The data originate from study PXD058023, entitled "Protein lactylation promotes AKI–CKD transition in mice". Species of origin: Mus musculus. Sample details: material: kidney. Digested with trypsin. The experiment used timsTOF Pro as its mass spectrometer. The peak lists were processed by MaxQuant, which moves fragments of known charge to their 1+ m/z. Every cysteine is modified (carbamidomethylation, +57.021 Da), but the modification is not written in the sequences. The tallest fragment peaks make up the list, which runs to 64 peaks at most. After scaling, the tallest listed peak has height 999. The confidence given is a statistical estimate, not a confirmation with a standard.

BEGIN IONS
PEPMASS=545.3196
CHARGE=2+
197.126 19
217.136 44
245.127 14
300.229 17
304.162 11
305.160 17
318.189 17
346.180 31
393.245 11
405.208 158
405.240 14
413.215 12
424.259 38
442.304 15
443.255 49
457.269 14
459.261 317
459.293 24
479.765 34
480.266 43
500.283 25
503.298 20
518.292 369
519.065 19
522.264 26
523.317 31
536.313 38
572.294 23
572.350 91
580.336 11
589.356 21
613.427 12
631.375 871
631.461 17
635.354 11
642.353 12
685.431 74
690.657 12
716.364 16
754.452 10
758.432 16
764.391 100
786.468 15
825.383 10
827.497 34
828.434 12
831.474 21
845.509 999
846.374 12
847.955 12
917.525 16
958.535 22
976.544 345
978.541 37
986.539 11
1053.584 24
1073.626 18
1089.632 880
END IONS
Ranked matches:
- LMK[hydroxyisobutyryl]ILTER (90%)
Modified residues: hydroxyisobutyrylation on K3
Mass error: -1.6 ppm
Observed mass: 1088.625 Da
Specificity: one end was not made by the enzyme
Residues whose order the peaks leave open: E7-R8
Fragment annotation:
y(2) +ER	304.162
y(3) +T	405.208
y(4) +L	518.292
y(5) +I	631.375
y(6) +K[hydroxyisobutyryl]	845.509
y(7) +M	976.544
b(2) +LM	245.127
b(3) +K[hydroxyisobutyryl]	459.261
b(4) +I	572.350
b(5) +L	685.431
b(6) +T	786.468
y(4)-H2O	500.283
y(6)-H2O	827.497
y(7)-H2O	958.535
y(7)-H2O++	479.765
y(7)-NH3++	480.266
a(2)	217.136
parent-H2O++	536.313
parent	1089.632
int MK[hydroxyisobutyryl]	346.180